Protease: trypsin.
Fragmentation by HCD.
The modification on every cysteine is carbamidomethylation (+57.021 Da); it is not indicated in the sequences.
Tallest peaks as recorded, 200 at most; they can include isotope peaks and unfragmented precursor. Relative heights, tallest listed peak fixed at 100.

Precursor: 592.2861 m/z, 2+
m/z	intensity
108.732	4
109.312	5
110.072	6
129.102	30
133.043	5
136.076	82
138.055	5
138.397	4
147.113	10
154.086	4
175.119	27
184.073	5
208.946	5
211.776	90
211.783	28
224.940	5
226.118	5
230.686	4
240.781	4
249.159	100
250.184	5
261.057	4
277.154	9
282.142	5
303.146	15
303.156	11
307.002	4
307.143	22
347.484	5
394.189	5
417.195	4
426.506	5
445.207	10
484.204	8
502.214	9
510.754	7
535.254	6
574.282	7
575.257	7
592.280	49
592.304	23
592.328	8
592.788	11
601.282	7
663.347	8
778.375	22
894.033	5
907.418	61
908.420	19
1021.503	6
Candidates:
* YIEDKEVCK [99%]
PTMs: only the fixed ones; Molecular formula: C51H82N12O18S; Monoisotopic mass: 1182.5591 Da; Error: -1.2 ppm; Matched intensity: 48%; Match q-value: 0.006; Source protein: Albumin (ALB, P19121); Residues: 337-345; Protein's organism: Gallus gallus; Order not shown by the fragments: E3-D4, E6-V7
Peak annotations: y1-H2O (129.10) | imm C(cam) (133.04) | imm Y (136.08) | y1 (147.11) | a2 (249.16) | b2 (277.15) | y2 (307.14) | y7-H2O++ (445.21) | internal EDKE (502.21) | y8++ (510.75) | y4 (535.25) | y5 (663.35) | y7 (907.42) | y7 iso1 (908.42)